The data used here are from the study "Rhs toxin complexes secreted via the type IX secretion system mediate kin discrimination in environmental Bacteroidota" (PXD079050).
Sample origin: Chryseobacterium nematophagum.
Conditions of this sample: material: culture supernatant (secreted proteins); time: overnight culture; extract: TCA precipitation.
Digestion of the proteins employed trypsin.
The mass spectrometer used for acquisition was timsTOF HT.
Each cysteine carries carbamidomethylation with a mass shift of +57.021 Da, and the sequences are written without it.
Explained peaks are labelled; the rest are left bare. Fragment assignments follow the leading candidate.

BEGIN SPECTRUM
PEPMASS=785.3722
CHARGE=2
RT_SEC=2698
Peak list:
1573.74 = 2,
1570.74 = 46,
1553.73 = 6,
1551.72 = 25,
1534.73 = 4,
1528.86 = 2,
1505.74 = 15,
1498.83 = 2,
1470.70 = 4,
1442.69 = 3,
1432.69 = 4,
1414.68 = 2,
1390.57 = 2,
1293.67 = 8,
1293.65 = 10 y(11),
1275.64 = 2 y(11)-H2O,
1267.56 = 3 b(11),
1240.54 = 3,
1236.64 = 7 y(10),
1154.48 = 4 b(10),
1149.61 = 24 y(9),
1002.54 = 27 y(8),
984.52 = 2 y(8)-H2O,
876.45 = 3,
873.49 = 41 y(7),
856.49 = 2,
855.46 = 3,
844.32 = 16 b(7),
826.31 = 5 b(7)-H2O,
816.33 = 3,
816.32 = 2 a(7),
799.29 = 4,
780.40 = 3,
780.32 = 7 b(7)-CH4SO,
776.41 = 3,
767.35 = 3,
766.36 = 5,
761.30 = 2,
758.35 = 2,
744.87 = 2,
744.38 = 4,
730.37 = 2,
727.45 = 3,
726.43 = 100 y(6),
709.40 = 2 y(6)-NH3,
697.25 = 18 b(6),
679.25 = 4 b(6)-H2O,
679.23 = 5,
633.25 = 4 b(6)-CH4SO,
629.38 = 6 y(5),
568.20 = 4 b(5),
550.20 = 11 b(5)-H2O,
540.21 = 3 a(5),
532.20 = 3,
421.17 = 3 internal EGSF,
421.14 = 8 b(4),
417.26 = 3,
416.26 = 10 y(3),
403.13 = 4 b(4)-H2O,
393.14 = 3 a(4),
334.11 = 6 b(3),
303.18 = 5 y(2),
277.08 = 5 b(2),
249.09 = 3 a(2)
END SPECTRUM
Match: M(+15.99)EGSFEFPNVIQR
Estimated probability: 99%
Theoretical neutral mass: 1568.7293 Da
Error: +0.3 ppm
Explained intensity: 66%
Backbone bonds with an ion: 9 of 12
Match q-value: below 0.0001
Source protein: Dihydrolipoyl dehydrogenase (lpdA, A0A3M7TG06)
Location: 72-84
Measured neutral mass: 1568.730 Da
Stretches of unproven order: M1-E2, N9-V10, Q12-R13